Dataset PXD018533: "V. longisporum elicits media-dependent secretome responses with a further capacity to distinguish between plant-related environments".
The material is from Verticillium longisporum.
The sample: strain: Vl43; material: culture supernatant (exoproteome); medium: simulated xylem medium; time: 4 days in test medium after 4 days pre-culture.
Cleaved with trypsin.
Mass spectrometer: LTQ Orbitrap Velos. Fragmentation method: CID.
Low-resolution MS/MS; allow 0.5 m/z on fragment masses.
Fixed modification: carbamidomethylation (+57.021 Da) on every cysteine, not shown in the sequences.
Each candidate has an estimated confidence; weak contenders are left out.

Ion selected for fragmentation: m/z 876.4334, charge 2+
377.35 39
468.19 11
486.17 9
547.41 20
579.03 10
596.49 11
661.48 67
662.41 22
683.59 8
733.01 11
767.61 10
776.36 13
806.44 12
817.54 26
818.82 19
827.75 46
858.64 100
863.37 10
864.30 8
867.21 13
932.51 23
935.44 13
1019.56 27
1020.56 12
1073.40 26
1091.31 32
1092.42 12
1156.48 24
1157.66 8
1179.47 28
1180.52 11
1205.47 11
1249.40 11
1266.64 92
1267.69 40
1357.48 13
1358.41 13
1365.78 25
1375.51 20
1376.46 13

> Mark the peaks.
377.35: y3 +TTR, 547.41: y5 +GL, 661.48: y6 +N, 817.54: y8 +GV, 932.51: y9 +D, 1019.56: y10 +S, 1179.47: y11 +C, 1266.64: y12 +S, 1365.78: y13 +V, 683.59: y13++, 733.01: y14++ +V, 776.36: y15++ +S, 486.17: b5, 935.44: b9, 1091.31: b11 +GV, 1205.47: b12 +N, 1375.51: b14 +GL, 767.61: y15-H2O++, 468.19: b5-H2O, 1073.40: b11-H2O, 662.41: y6 iso1, 1020.56: y10 iso1, 1092.42: b11 iso1, 1180.52: y11 iso1, 1267.69: y12 iso1, 1376.46: b14 iso1

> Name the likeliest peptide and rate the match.
1. SLSVVSCSDGVNGLTTR, probability 99%

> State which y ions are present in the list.
y3, y5, y6, y8, y9, y10, y11, y12, y13, y14 and y15.

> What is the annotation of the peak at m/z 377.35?
For m/z 377.35, the assignment is y3: the last 3 residues (TTR), charge 1+.

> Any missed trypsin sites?
Missed cleavages: none.